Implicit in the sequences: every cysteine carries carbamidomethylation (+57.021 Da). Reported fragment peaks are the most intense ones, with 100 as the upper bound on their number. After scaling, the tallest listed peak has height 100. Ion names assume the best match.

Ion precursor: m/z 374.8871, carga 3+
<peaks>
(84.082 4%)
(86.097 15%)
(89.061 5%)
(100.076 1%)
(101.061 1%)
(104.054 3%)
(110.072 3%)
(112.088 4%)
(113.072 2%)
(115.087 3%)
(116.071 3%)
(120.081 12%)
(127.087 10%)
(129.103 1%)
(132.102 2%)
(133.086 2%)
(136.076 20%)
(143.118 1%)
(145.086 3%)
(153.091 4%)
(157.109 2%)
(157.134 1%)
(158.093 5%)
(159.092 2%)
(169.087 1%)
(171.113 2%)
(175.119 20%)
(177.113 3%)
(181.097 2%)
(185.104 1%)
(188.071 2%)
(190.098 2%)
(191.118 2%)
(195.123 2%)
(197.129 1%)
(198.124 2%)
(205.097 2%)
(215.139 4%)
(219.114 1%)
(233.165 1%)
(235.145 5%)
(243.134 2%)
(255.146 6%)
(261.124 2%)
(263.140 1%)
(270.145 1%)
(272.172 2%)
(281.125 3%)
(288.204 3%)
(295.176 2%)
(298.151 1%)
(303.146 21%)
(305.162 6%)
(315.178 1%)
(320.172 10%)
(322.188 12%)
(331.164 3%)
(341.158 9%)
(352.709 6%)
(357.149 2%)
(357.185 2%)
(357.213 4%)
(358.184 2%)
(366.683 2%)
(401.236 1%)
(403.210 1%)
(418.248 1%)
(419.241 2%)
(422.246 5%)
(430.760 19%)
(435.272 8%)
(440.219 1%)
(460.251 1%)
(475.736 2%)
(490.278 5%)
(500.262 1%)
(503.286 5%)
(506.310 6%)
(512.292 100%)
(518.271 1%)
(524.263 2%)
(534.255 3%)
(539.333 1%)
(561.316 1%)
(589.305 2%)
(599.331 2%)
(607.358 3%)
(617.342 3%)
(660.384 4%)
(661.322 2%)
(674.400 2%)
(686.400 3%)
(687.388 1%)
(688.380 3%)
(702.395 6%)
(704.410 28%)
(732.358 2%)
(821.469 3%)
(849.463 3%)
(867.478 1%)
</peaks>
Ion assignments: imm(L/I) = 86.097; imm(R-NH3) = 112.088; imm(F) = 120.081; imm(Y) = 136.076; y1-H2O = 157.109; y1-NH3 = 158.093; y1 = 175.119; a2 = 235.145; b2 = 263.140; int PTA = 270.145; y5-H2O++ = 295.176; y2-NH3 = 305.162; int YR = 320.172; y2 = 322.188; y6++ = 352.709; b7++ = 401.236; y3-NH3 = 418.248; b3 = 419.241; y7-NH3++ = 422.246; y7++ = 430.760; y3 = 435.272; y8-H2O++ = 503.286; y4 = 506.310; y8++ = 512.292; int YRPT = 518.271; b5-H2O = 599.331; y5 = 607.358; b5 = 617.342; a6 = 660.384; y6-H2O = 686.400; y6-NH3 = 687.388; b6 = 688.380; y6 = 704.410
Peptide: VYRPTALFR 0.99
PTMs: none
Chemical formula: C53H83N15O12
Intensity explained: 63%
Cleavages seen: 8 of 8
Protein: Glycoside hydrolase, family 15 (NITINOP_2748, A0A0S4KWX0)
Precursor neutral mass: 1121.639 Da
Order not shown by the fragments: none

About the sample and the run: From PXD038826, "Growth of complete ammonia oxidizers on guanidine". Taxonomy: Candidatus Nitrospira inopinata. Proteomics of the comammox bacterium Nitrospira inopinata grown on guanidine or ammonium as sole substrate. The design compares protein expression between the two substrate treatments, with replicate cultures. Protein digestion was performed with trypsin. Mass spectrometer Q Exactive HF, fragmentation HCD.